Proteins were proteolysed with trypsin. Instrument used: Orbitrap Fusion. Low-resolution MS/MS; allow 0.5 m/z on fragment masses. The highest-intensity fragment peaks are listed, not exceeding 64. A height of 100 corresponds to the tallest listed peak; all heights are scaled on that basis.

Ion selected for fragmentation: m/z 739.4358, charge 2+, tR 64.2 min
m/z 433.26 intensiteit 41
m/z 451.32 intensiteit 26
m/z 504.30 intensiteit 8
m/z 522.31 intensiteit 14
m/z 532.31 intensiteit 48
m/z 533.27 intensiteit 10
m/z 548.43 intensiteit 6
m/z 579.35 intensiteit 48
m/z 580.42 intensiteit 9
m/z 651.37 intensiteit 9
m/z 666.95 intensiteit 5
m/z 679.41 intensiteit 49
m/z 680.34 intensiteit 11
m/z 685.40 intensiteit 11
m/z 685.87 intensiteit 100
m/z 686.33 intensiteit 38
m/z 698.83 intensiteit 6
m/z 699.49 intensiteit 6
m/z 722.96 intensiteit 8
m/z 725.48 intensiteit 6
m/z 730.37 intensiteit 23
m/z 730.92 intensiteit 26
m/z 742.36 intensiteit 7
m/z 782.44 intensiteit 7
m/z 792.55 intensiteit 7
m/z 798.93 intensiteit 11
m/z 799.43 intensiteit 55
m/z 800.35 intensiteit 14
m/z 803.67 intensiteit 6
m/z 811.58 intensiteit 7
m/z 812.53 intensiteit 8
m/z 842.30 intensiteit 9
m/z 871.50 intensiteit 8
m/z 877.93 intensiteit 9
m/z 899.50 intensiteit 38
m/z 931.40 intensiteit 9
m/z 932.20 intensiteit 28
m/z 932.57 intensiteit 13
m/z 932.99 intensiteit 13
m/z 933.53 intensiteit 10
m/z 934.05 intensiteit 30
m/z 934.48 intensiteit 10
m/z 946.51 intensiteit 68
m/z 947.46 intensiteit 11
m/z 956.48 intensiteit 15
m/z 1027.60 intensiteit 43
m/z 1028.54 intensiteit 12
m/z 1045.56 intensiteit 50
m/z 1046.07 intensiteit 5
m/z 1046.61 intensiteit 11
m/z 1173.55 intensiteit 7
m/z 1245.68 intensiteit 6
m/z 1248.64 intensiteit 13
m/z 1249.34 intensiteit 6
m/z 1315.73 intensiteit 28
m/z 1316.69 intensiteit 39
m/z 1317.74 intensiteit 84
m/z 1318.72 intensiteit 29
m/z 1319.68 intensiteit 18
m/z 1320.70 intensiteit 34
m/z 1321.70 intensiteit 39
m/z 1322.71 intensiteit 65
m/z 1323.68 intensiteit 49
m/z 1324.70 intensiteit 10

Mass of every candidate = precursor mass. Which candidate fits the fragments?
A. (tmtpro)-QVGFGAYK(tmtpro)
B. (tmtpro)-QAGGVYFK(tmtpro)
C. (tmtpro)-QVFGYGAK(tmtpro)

C. In terms of matched b and y ions, the counts are 8 for A, 5 for B and 13 for C.

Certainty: confident
Labelled peaks: 433.26 b1, 451.32 y1, 522.31 y2, 532.31 b2, 533.27 b2 M+1, 579.35 y3, 580.42 y3 M+1, 651.37 a3, 679.41 b3, 680.34 b3 M+1, 725.48 y4-NH3, 730.37 p-H2O²⁺, 742.36 y4, 782.44 y5-NH3, 799.43 y5, 800.35 y5 M+1, 871.50 a5, 899.50 b5, 946.51 y6, 947.46 y6 M+1, 956.48 b6, 1027.60 b7, 1045.56 y7